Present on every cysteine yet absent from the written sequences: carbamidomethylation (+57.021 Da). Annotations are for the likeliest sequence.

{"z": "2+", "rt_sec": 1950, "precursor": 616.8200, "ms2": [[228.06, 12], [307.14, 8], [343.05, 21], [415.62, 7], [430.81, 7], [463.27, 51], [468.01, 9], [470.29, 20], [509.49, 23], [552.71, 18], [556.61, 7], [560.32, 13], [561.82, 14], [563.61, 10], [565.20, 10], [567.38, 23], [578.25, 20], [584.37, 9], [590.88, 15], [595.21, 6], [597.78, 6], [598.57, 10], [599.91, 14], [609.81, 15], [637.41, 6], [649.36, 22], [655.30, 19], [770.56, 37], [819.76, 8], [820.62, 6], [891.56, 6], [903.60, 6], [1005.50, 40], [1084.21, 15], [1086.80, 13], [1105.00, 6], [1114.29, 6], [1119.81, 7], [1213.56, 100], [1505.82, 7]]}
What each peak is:
  307.14 y2
  463.27 y4
  578.25 y5
  649.36 y6
  1005.50 y10
  228.06 b2
  343.05 b3
  584.37 b6
  655.30 b7
  770.56 b8
  1086.80 b11
  560.32 y5-H2O
  637.41 b7-H2O
  567.38 b6-NH3 or y11++
Putative peptide: VKDAGLADGVCK
Chance of being right: 99%
Modifications: only the fixed ones | Calculated mass: 1231.6231 Da | Precursor error: +1.9 ppm | Backbone bonds with an ion: 7 of 11 | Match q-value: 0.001 | Source protein: DsrE/F-like protein domain-containing protein (dnm_072240, A0A975BSV2) | Taxon: Desulfonema magnum | Residues whose order the peaks leave open: V1-K2, A4-L6, G9-V10

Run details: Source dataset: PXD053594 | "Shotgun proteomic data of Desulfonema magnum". The analysed material came from Desulfonema magnum str. Montpellier. Cell pellets lysed in urea/thiourea buffer, reduced, alkylated, in-solution trypsin digest (1 µg); nanoLC trap-column with 25 cm C18 column, 240 min gradient; captive spray ESI, amaZon speed ETD ion trap, positive mode, top-20 MS/MS. Experimental condition: material: cells; medium: propionate; extract: whole-cell lysate, in-solution tryptic digest (shotgun). Proteolysis was carried out with trypsin. MS instrument: Bruker Daltonics amaZon series. The fragment scans are low resolution (about ±0.5 m/z).